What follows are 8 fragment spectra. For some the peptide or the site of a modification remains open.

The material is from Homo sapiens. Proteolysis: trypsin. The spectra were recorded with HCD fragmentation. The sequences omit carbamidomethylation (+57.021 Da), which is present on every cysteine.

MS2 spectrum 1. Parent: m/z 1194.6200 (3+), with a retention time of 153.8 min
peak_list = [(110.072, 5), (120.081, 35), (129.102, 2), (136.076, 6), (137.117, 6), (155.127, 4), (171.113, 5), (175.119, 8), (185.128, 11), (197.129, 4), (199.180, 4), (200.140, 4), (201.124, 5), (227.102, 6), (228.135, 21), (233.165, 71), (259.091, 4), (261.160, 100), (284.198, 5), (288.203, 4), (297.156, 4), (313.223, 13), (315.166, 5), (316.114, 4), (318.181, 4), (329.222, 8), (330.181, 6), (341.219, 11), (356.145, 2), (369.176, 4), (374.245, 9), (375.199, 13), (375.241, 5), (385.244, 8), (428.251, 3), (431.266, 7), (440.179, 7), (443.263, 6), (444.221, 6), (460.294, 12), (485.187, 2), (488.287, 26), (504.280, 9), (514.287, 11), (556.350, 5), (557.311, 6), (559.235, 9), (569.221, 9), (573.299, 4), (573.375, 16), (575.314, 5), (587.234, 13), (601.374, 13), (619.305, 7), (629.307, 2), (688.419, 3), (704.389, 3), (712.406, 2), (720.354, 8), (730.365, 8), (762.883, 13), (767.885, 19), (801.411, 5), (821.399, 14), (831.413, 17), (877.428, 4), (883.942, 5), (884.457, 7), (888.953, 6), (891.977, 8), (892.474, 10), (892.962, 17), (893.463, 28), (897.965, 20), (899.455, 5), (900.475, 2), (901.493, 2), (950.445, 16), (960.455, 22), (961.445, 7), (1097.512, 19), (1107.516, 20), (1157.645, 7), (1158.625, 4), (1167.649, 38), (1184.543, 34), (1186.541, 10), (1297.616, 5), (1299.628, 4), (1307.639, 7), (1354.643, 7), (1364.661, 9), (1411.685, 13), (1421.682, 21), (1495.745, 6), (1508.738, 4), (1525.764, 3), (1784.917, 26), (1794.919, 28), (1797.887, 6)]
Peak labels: y1 +R (175.119); y2 +L (288.203); y3 +S (375.241); y4 +E (504.280); y5 +D (619.305); y6 +T (720.354); y7 +T (821.399); y8 +E (950.445); y9 +F (1097.512); y10 +S (1184.543); y11 +L (1297.616); y12 +G (1354.643); y13 +G (1411.685); y14(2+) +I (762.883); y16 +LF (1784.917); y16(2+) (892.962); b15(2+) (899.455); y16-H2O(2+) (883.942); y16-NH3(2+) (884.457); int. IGG (228.135); int. GGLS (315.166); int. FIG (318.181); int. IGGL (341.219); int. EPE (356.145); int. LFI (374.245); int. LFIG (431.266); imm(F) (120.081); y16(2+) M+1 (893.463)
ID: (ac)-MSKSESPKEPEQLRKLFIGGLSFETTDESLR, 90%
Mass error: +8.3 ppm
Bonds covered: 15 of 30
Precursor neutral mass: 3580.838 Da
Order not fixed by the main ion series: M1-K15, L16-F17

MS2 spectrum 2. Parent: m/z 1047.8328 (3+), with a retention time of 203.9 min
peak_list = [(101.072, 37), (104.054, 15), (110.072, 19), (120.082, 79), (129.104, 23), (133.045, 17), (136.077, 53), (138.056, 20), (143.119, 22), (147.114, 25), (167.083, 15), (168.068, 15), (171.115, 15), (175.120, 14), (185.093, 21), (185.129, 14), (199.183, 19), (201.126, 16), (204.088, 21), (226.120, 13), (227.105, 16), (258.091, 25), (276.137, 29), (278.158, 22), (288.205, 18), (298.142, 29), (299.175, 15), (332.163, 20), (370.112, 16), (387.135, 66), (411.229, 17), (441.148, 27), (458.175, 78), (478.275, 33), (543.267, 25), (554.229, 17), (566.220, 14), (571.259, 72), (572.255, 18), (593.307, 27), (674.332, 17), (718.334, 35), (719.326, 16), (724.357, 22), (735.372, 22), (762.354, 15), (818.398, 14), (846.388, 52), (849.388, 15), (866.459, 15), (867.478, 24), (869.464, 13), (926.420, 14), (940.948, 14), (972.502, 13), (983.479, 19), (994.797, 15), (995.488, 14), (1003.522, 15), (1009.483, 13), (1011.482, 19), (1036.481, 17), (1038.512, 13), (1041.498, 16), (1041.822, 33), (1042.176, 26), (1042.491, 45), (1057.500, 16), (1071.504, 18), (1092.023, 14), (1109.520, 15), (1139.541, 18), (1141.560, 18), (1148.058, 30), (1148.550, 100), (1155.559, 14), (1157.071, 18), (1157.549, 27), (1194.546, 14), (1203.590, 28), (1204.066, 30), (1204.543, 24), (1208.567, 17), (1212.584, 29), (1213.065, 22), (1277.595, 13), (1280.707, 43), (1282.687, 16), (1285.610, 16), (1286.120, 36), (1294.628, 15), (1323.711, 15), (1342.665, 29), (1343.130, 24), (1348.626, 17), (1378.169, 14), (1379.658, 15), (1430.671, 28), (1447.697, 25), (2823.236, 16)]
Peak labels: y1 +K (147.114); y2 +M (278.158); y4 +SI (478.275); y5 +N(deam) (593.307); y9 (1071.504); y10 +H (1208.567); y21(2+) (1148.550); y22(2+) +Q (1212.584); y23(2+) +F (1286.120); y24(2+) +I (1342.665); y25(2+) +A (1378.169); b2 +CP (258.091); b3 +E (387.135); b4 +A (458.175); b5 +I (571.259); b6 +F (718.334); b7 +Q (846.388); y1-H2O (129.104); y13-H2O (1447.697); y13-H2O(2+) (724.357); y21-H2O(2+) (1139.541); y22-H2O(2+) (1203.590); y22-NH3(2+) (1204.066); y23-NH3(2+) (1277.595); b8-NH3 (926.420); b20-NH3(2+) (1092.023); a1 (133.045); a5 (543.267); prec-H2O(3+) (1041.822); prec-NH3(3+) (1042.176); int. LG-CO (143.119); int. PS-H2O (167.083); int. LG (171.115); int. PS (185.093); int. AI (185.129); int. SI (201.126); int. QP (226.120); int. PE (227.105); int. FQ (276.137); int. PEA (298.142); int. PSF (332.163); int. PEAI (411.229); imm(Q) (101.072); imm(M) (104.054); imm(H) (110.072); imm(F) (120.082)
ID: CPEAIFQPSFLGIESSGIHETTFN(deam)SIMK, 90%
Mass error: -2.2 ppm
Bonds covered: 12 of 27
Precursor neutral mass: 3140.477 Da
Order not fixed by the main ion series: C1-P2, P8-I18, E20-F23, S25-I26

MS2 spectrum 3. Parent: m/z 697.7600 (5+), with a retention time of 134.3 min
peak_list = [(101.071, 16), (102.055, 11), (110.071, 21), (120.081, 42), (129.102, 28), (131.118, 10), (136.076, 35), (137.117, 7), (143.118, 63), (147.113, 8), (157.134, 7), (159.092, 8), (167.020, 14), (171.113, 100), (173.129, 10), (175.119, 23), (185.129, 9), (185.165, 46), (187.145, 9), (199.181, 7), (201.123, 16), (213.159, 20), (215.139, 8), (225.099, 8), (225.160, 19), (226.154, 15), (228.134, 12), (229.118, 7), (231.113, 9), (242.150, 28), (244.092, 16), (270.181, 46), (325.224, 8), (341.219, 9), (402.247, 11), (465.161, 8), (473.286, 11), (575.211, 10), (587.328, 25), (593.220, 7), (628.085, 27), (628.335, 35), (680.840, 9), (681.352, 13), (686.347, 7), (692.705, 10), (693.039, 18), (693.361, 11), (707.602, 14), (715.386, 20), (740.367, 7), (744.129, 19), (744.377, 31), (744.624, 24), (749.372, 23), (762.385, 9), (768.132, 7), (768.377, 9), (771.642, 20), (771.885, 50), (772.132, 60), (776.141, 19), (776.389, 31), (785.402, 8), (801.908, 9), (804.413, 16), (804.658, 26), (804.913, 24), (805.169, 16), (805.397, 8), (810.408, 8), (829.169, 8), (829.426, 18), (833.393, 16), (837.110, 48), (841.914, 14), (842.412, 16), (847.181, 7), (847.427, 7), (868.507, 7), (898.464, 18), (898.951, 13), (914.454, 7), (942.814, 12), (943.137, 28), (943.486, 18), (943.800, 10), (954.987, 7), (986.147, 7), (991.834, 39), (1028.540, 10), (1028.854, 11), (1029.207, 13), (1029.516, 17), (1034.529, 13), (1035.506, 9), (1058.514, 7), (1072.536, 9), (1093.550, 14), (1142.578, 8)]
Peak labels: y1 +R (175.119); y3 +VQ (402.247); y4 +A (473.286); y5 +N (587.328); y6 +Q (715.386); y8 +EV (943.486); y9 +D (1058.514); y12(2+) +SSK (680.840); y13(2+) +H (749.372); y15(2+) +NA (841.914); y16(2+) +L (898.464); y17(2+) +L (954.987); y18(2+) +F (1028.540); y20(2+) +VE (1142.578); y22(3+) +PK (837.110); y25(3+) +SDD (942.814); y26(3+) +F (991.834); y27(3+) +Q (1034.529); b2 +VA (171.113); b3 +V (270.181); b10 (1072.536); y11-H2O(2+) (628.335); y13-H2O(2+) (740.367); y14-NH3(2+) (776.389); y15-NH3(2+) (833.393); a2 (143.118); int. PKV (325.224); int. VIQ (341.219); int. FSDD (465.161); imm(Q) (101.071); imm(E) (102.055); imm(H) (110.071); imm(F) (120.081); y15(2+) M+1 (842.412)
ID: VAVIQFSDDPKVEFLLNAHSSKDEVQNAVQR isolated at M+1, 50%; or VAVIQ(deam)FSDDPKVEFLLNAHSSKDEVQNAVQR, 30%; or VAVIQFSDDPKVEFLLN(deam)AHSSKDEVQNAVQR, 5%
Precursor neutral mass: 3483.764 Da (M+1 peak)

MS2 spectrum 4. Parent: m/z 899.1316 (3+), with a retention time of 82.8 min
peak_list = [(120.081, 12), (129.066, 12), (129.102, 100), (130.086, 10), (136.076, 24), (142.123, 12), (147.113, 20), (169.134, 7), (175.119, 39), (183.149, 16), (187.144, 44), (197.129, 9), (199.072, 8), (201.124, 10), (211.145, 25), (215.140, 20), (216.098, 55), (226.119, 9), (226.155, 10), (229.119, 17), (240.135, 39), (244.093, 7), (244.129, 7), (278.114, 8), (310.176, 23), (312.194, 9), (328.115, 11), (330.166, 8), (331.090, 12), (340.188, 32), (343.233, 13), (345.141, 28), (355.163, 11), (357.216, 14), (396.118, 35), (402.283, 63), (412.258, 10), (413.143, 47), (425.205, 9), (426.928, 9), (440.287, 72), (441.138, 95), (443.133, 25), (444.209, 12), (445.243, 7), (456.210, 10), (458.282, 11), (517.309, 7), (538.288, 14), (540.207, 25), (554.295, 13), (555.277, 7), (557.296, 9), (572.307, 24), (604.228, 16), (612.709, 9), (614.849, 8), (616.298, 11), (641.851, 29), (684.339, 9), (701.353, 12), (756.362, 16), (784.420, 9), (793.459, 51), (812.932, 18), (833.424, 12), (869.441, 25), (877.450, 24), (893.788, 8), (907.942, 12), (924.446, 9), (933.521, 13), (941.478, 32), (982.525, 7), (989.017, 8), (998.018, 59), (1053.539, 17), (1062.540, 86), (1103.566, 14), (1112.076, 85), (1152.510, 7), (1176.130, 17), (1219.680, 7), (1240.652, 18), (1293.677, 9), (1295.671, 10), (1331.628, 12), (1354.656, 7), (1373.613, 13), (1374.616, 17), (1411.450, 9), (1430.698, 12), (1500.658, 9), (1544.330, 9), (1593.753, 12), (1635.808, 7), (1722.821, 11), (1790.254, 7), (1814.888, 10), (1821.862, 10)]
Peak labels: y1 +R (175.119); y3 +KV (402.283); y4 +D (517.309); y6 +YI (793.459); y10(2+) (641.851); y13(2+) +LND (812.932); y14(2+) +E (877.450); y15(2+) +Q (941.478); y16(2+) +L (998.018); y17(2+) +E (1062.540); y18(2+) +V (1112.076); y19(2+) +K (1176.130); y19(3+) (784.420); y20(2+) +E (1240.652); b2 +TN (216.098); b3 +E (345.141); b5 +KV (572.307); b6 +E (701.353); y16-H2O(2+) (989.017); y18-NH3(2+) (1103.566); b2-NH3 (199.072); b3-NH3 (328.115); b4-NH3 (456.210); b5-H2O (554.295); b5-NH3 (555.277); int. EKV (357.216); imm(F) (120.081); imm(Y) (136.076)
ID: TNEKVELQELNDRFAN(deam)YIDKVR, 99%
Mass error: +4.3 ppm
Bonds covered: 13 of 21
Precursor neutral mass: 2694.373 Da
Order not fixed by the main ion series: T1-N2, L10-D12, R13-N16, Y17-I18, K20-V21

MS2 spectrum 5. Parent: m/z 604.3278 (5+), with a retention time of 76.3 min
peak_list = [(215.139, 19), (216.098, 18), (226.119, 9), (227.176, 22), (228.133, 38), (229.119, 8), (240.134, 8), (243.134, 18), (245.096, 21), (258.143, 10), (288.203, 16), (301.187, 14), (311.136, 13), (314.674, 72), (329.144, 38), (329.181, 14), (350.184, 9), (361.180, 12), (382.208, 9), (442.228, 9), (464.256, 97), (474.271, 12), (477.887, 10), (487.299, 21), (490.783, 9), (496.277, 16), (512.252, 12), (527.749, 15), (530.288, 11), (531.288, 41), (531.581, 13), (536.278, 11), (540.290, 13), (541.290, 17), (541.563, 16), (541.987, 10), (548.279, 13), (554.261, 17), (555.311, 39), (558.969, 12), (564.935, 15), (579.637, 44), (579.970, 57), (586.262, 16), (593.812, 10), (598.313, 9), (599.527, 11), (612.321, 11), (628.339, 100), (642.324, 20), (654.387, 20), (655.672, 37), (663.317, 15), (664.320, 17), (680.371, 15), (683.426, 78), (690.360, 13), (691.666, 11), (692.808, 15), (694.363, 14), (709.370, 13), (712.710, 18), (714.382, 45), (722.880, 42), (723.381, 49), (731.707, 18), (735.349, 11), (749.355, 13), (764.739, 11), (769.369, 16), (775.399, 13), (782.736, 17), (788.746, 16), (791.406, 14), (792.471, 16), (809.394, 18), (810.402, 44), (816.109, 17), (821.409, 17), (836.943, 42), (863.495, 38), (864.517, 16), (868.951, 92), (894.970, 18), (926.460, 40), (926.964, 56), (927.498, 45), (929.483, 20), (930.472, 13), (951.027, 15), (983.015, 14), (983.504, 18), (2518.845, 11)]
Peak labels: y4 (487.299); y6 +PV (683.426); y8 +PM(ox) (927.498); y8(2+) (464.256); y15(2+) (868.951); y15(3+) (579.637); y16(2+) +D (926.460); y17(2+) +I (983.015); y17(3+) (655.672); y22(3+) (788.746); b2 +LL (227.176); b5 +EAQ (555.311); b6 +V (654.387); int. TGG (216.098); int. GGI (228.133); int. EAQ-H2O (311.136); int. EAQ (329.144); int. VATG (329.181); int. LEAQ (442.228); int. PM(ox)PVA (512.252); y15(3+) M+1 (579.970); y16(2+) M+1 (926.964)
ID: LLEAQVATGGIIDPTSHHHLPM(ox)PVAIQR, 90%
Mass error: +3.6 ppm
Bonds covered: 9 of 27
Precursor neutral mass: 3016.603 Da
Order not fixed by the main ion series: E3-Q5, A7-I11, P14-L20, P21-M22, P23-V24, A25-R28

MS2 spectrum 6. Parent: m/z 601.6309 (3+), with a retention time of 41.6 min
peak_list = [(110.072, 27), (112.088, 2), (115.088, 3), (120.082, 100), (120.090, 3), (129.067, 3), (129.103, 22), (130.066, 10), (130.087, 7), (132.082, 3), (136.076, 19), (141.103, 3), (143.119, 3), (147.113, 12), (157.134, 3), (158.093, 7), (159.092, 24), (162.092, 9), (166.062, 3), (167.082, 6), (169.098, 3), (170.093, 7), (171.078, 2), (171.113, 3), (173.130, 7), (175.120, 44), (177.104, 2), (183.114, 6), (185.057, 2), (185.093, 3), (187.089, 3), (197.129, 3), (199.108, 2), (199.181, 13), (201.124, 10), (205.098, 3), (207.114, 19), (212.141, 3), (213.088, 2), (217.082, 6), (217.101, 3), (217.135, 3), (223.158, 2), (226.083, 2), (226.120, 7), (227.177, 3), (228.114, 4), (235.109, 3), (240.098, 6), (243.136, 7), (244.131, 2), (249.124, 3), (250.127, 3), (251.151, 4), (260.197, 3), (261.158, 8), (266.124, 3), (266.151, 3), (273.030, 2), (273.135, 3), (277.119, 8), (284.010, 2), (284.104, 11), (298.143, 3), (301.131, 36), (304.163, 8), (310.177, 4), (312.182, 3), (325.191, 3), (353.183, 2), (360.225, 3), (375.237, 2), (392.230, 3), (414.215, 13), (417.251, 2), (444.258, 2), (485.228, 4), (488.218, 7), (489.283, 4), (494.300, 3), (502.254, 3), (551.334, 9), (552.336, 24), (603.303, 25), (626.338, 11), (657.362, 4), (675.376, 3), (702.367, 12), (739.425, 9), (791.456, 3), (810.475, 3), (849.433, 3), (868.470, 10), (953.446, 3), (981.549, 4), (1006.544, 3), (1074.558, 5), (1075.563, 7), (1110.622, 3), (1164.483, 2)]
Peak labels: y1 +R (175.120); y3 +SI (375.237); y4 +N (489.283); y5 +H (626.338); y6 +L (739.425); y7 +E (868.470); y8 +I (981.549); b2 +FS (235.109); y1-NH3 (158.093); b2-H2O (217.101); a2 (207.114); imm(H) (110.072); imm(R-NH3) (112.088); imm(F) (120.082)
ID: FSSELEQ(deam)IELHNSIR, 55%; or FSSELEQIELHNSIR isolated at M+1, 30%
Precursor neutral mass: 1801.871 Da

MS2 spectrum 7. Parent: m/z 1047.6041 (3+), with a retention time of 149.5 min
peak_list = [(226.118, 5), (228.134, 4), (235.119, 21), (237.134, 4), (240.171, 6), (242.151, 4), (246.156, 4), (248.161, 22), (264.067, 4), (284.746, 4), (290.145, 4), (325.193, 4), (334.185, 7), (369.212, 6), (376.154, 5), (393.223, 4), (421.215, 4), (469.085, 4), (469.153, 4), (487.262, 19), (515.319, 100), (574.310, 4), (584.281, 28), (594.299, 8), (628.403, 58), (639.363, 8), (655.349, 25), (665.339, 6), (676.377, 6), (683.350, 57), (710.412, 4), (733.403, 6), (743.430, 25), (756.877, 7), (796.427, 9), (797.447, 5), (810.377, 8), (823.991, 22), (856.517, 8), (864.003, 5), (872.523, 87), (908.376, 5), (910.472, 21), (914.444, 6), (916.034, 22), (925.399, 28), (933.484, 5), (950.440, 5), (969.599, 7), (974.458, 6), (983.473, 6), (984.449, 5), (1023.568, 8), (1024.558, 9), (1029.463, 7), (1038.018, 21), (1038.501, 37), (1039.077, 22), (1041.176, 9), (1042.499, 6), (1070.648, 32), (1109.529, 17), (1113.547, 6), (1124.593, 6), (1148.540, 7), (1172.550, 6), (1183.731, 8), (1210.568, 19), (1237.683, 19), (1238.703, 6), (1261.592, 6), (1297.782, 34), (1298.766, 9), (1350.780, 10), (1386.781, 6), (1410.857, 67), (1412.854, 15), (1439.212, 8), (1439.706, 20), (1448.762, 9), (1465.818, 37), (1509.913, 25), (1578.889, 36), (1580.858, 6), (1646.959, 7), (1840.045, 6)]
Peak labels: y2 +TK (248.161); y5 +PGI (515.319); y6 +L (628.403); y7 +D (743.430); y8 +I (856.517); y9 +L (969.599); y10 +T (1070.648); y11 +L (1183.731); y12 +N (1297.782); y13 +L (1410.857); y14 +V (1509.913); y15(2+) +H (823.991); y16(2+) +P (872.523); y17(2+) +S (916.034); y16-NH3(2+) (864.003); int. LN (228.134); int. PH (235.119); int. HV (237.134); int. PHV (334.185); int. PGIT (369.212)
ID: GISPVPIN(deam)LRVYSPHVLNLTLIDLPGITK, 50%; or GISPVPINLRVYSPHVLNLTLIDLPGITK isolated at M+1, 45%
Precursor neutral mass: 3139.790 Da

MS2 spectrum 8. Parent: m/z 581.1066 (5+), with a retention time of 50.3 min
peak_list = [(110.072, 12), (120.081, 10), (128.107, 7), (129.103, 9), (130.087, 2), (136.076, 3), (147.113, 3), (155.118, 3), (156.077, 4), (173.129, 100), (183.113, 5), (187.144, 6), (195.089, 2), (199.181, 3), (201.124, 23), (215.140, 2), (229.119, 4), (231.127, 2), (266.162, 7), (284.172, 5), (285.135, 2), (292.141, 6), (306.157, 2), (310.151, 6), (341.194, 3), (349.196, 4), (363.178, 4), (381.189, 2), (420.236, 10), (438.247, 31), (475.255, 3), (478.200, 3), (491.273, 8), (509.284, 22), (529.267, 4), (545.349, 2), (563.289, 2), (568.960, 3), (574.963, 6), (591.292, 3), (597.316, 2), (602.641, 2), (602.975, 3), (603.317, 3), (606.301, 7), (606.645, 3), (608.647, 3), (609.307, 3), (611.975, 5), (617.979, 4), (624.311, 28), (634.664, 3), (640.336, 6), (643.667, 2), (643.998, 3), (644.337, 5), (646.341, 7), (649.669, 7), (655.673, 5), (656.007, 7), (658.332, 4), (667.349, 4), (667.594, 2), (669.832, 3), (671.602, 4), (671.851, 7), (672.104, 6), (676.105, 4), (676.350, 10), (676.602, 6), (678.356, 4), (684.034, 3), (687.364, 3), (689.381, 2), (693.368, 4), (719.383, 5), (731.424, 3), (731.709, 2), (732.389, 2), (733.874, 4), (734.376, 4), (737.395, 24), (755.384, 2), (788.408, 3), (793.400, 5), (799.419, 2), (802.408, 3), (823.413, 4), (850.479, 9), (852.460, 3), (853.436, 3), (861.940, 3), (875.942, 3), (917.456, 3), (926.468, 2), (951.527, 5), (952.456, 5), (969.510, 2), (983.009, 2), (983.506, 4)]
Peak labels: y1 +K (147.113); y2 +H (284.172); y3 +G (341.194); y4 +P (438.247); y5 +A (509.284); y6 +D (624.311); y7 +L (737.395); y8 +I (850.479); y9 +T (951.527); b2 +TV (201.124); y1-H2O (129.103); y1-NH3 (130.087); y2-H2O (266.162); y4-H2O (420.236); y6-H2O (606.301); y7-H2O (719.383); b2-H2O (183.113); a2 (173.129); int. TI-CO (187.144); int. GH (195.089); int. TI (215.140); int. VE (229.119); int. HF (285.135); int. PGH (292.141); int. APGH (363.178); imm(H) (110.072); imm(F) (120.081); imm(Y) (136.076)
ID: TVEVGRAYFETERKHFTILDAPGHK, 90%
Mass error: +1.1 ppm
Bonds covered: 10 of 24
Precursor neutral mass: 2900.497 Da
Order not fixed by the main ion series: T1-V2, E3-F16